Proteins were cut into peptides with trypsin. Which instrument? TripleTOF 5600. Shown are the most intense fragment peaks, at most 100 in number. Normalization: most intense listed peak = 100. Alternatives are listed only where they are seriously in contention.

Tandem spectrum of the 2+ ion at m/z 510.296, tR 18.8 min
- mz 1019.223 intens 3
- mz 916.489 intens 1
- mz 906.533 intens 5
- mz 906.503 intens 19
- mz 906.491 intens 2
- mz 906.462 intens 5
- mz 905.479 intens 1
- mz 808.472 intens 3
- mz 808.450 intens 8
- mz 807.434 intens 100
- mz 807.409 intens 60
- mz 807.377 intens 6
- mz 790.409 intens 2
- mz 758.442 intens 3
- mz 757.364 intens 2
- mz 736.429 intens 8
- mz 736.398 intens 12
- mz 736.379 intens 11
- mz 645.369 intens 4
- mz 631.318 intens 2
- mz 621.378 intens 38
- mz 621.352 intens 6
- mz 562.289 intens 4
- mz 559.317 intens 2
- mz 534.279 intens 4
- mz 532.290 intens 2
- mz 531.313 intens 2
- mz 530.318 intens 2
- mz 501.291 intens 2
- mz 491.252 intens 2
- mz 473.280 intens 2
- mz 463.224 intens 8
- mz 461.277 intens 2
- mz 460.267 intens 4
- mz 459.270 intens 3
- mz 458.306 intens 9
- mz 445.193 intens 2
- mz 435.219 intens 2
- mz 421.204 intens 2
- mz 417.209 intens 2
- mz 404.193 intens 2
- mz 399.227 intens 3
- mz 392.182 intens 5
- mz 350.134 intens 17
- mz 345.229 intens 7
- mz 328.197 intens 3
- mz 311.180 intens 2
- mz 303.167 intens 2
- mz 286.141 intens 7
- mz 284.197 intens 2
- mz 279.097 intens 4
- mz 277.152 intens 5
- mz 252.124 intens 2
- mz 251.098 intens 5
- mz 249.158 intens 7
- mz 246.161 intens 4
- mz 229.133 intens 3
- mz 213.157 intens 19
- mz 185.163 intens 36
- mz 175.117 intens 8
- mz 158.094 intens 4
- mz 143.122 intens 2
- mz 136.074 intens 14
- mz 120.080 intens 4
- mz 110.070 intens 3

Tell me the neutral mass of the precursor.
That works out to 1018.577 Da: (m/z − 1.00728) × 2.

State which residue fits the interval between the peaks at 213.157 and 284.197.
The difference is 71.040, which corresponds to alanine (A), residue mass 71.037.

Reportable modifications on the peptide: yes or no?
The answer is no.

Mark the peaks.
[(136.07, "Y immonium"), (158.09, "y1-NH3"), (175.12, "y1"), (185.16, "a2"), (213.16, "b2"), (229.13, "y2-NH3"), (246.16, "y2"), (249.16, "YL-CO internal"), (251.10, "DY-CO internal"), (277.15, "YL internal"), (279.10, "DY internal"), (284.20, "b3"), (286.14, "VAD internal"), (311.18, "y5++"), (328.20, "y3-NH3"), (345.23, "y3"), (350.13, "ADY internal"), (392.18, "DYL internal"), (399.23, "b4"), (458.31, "y4"), (463.22, "ADYL internal"), (491.25, "DYLV internal"), (501.29, "precursor-H2O++"), (562.29, "b5"), (621.38, "y5"), (736.40, "y6"), (790.41, "y7-NH3"), (807.43, "y7"), (808.45, "y7 isotope"), (906.50, "y8")]

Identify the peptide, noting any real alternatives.
IVADYLVAR [0.99]

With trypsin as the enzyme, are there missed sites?
None.

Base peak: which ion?
The identity of the m/z 807.434 peak is y7: the last 7 residues (ADYLVAR), charge 1+.